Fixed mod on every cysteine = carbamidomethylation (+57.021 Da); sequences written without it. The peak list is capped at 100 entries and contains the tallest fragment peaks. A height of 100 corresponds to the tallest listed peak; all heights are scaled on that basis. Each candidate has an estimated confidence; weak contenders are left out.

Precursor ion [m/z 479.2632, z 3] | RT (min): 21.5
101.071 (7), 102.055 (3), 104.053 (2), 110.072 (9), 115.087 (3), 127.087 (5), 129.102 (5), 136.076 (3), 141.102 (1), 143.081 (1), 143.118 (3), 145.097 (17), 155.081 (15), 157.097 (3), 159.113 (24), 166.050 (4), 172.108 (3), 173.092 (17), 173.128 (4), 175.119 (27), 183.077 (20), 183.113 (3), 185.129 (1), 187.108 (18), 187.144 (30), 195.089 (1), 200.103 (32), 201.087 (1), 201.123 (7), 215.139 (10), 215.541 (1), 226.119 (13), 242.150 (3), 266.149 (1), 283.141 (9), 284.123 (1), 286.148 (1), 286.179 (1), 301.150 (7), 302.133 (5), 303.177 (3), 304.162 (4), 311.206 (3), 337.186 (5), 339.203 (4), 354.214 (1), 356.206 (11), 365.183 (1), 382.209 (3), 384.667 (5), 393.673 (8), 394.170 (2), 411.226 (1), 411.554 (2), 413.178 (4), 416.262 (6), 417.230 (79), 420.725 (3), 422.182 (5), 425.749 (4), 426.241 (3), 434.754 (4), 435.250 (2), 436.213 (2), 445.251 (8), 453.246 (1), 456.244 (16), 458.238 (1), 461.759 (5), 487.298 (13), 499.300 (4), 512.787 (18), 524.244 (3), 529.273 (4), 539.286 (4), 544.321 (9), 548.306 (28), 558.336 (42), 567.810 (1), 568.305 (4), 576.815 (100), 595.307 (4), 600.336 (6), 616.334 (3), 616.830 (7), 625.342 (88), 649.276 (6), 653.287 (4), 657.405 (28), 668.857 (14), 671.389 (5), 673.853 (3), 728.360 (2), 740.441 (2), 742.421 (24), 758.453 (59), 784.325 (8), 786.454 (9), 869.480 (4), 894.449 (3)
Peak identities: y1 at 175.119; y6++ at 356.206; y7++ at 420.725; y8++ at 456.244; y9++ at 512.787; y10++ at 548.306; y11++ at 576.815; y12++ at 625.342; y12+++ at 417.230; y13++ at 668.857; b2 at 187.108; y5-NH3 at 595.307; y8-NH3 at 894.449; y11-H2O++ at 567.810; y11-NH3++ at 568.305; y12-H2O++ at 616.334; y12-NH3++ at 616.830; b3-H2O at 266.149; a2 at 159.113; int. PGA at 226.119; int. GAL at 242.150; int. PGAL at 339.203; int. PGALAE at 539.286; immonium E at 102.055; immonium H at 110.072
Ranking:
1. VSPGALAEVGSHRR (prob. 0.99)
Modifications: none
Chemical formula: C60H102N22O19
Mass error: -1.0 ppm
Share of listed intensity explained: 47%
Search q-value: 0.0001
Taxon: Frankia alni
Stretches of unproven order: V9-R13

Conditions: Species sampled: Frankia alni ACN14a. Digestion protease: trypsin. Instrument | Q Exactive.